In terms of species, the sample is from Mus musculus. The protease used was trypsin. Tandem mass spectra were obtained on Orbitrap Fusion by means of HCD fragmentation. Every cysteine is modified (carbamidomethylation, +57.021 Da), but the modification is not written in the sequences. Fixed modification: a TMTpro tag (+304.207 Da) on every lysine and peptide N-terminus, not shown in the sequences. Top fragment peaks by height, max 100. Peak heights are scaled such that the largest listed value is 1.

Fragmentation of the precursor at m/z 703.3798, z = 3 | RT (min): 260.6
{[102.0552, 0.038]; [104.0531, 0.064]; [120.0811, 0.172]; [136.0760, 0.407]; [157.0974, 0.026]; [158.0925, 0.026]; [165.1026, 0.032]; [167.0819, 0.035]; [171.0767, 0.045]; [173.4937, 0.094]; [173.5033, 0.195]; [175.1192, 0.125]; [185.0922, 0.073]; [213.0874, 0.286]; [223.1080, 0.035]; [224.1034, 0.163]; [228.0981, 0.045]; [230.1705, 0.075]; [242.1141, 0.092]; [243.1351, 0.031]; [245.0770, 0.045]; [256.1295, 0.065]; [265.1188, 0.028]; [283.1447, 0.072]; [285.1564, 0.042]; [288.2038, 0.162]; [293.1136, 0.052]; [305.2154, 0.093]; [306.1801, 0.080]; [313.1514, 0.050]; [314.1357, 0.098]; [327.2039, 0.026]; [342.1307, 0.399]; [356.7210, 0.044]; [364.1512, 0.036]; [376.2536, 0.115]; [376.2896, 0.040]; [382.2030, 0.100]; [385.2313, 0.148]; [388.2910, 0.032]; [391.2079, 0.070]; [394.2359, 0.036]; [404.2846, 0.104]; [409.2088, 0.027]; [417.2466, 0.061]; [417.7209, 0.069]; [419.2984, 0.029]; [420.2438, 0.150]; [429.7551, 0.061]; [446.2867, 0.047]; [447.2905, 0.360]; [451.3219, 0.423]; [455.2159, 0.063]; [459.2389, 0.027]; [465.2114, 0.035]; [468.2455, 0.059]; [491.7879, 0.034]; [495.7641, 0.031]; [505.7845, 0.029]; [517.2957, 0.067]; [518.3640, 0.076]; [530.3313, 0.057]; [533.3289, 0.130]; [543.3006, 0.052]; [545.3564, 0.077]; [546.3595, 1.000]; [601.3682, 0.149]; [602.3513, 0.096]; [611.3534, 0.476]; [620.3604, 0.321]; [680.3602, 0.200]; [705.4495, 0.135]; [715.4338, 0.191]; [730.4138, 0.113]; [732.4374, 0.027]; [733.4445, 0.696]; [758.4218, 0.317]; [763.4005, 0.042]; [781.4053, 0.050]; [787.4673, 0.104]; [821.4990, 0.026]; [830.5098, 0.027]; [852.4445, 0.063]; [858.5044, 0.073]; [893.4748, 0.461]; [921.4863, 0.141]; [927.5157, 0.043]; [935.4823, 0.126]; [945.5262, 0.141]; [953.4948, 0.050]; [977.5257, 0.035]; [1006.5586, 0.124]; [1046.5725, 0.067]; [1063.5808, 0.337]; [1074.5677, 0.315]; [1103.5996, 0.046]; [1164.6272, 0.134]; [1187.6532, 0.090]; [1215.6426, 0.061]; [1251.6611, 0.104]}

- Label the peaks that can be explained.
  [(451.3219, "y1+"), (611.3534, "y2+"), (306.1801, "y2++"), (758.4218, "y3+"), (921.4863, "y4+"), (404.2846, "b1+"), (533.3289, "b2+"), (620.3604, "b3+"), (733.4445, "b4+"), (945.5262, "b6+"), (1074.5677, "b7+"), (1187.6532, "b8+"), (602.3513, "b3-H2O+"), (715.4338, "b4-H2O+"), (927.5157, "b6-H2O+"), (376.2896, "a1+"), (705.4495, "a4+"), (1046.5725, "a7+"), (342.1307, "int(PDE)"), (455.2159, "int(LPDE)"), (102.0552, "imm. E"), (120.0811, "imm. F"), (136.0760, "imm. Y"), (305.2154, "cleaved tag")]

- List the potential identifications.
  VESLPDELYFCK
How sure: secure, 99%
Not ruled out: none
Likely also present: AAVPSGASTGIYEALELR, 3+, precursor 703.72. Ions: y1+ 175.1192, y2+ 288.2038, y3+ 417.2466, b2+ 447.2905, y4+ 530.3313, b3+ 546.3595, y5+ 601.3682, y6+ 730.4138, b6+ 787.4673, b7+ 858.5044, y7+ 893.4748, y8+ 1006.5586, y9+ 1063.5808, b10+ 1103.5996, y10+ 1164.6272, y11+ 1251.6611